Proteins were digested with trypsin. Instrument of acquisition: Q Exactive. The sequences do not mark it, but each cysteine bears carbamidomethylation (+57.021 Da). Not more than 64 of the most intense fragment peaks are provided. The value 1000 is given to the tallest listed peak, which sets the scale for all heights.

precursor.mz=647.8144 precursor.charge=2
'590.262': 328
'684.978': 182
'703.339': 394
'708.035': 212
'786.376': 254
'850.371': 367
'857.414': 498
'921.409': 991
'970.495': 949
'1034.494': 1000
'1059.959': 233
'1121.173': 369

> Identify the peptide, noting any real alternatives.
LM[+15.9949]IAM[+15.9949]LNGDER 0.99

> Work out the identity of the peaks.
703.339 y6, 786.376 y7-CH4SO, 850.371 y7, 857.414 y8-CH4SO, 921.409 y8, 970.495 y9-CH4SO, 1034.494 y9

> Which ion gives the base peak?
What appears at m/z 1034.494 is y9, namely the last 9 residues (IAMLNGDER), charge 1+.

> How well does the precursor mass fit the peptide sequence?
Since the calculated m/z is 647.8101, the error works out to +6.6 ppm.